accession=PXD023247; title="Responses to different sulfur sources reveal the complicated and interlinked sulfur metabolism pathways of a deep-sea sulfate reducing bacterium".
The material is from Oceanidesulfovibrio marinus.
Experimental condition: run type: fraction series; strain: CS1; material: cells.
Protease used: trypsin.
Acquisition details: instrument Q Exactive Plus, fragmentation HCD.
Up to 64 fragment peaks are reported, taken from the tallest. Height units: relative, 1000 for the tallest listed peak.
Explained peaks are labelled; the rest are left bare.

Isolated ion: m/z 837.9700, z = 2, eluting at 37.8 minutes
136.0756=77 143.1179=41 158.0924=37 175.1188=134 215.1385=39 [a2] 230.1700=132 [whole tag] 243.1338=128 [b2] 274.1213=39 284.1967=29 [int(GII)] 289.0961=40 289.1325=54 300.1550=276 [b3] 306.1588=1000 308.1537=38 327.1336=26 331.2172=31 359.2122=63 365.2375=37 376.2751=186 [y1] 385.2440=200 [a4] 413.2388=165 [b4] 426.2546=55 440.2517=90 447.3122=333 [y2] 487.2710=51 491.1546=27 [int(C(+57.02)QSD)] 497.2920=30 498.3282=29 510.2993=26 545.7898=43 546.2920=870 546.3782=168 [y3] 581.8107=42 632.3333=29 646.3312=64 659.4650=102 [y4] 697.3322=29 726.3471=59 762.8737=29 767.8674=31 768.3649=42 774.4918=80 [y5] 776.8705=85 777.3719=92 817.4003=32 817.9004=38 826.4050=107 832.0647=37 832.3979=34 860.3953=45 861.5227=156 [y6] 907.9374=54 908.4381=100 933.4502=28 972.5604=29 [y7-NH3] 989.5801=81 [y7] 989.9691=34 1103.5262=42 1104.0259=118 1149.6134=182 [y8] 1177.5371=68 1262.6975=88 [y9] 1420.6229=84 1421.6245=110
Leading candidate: LEGIIC(+57.02)QSDLVAK(+229.16)
Posterior probability: 99%
Formula: C70[13C]4H128N17[15N]O23S
Calculated monoisotopic mass: 1673.9225 Da
Error: +1.8 ppm
Backbone bonds with an ion: 11 of 12
Order taken from the database: L1-E2